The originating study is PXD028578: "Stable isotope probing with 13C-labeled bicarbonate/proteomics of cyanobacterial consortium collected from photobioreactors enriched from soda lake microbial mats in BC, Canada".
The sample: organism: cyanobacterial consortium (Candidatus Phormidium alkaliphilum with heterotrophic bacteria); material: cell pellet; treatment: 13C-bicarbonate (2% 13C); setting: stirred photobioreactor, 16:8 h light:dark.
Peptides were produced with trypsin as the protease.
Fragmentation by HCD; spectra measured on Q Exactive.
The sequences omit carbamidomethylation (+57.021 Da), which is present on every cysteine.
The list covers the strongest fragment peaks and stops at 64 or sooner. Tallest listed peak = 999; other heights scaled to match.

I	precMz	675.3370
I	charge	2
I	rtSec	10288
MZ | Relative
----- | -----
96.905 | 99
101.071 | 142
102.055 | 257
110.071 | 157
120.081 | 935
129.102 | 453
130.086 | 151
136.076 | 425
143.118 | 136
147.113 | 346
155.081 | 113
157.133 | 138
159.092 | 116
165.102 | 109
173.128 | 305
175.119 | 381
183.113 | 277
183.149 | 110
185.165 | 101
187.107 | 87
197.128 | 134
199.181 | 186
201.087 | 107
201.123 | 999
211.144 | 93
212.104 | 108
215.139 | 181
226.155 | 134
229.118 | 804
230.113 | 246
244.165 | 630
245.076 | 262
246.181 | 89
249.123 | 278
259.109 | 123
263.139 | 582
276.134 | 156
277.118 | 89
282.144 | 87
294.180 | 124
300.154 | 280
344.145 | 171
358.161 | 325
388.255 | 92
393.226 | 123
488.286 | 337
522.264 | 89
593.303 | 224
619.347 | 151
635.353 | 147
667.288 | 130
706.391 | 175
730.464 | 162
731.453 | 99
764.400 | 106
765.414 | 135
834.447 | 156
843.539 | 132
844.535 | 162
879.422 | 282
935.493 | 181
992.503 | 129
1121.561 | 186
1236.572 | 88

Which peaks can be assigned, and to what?
immonium Q = 101.07 | immonium E = 102.06 | immonium F = 120.08 | y1 = 175.12 | a2 = 201.12 | b2 = 229.12 | internal LDA = 300.15 | b3 = 344.15 | y3 = 393.23 | y4 = 522.26 | y5 = 593.30 | y6 = 706.39 | y7 = 834.45 | y8 = 935.49 | y10 = 1121.56

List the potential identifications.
{"DLDATQLAEAFR": 0.99}

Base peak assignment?
m/z 201.123 is a2: the first 2 residues (DL), charge 1+, minus CO.

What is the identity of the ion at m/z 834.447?
mz=834.447; ion=y7; description=the last 7 residues (QLAEAFR), charge 1+

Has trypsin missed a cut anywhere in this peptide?
No, none.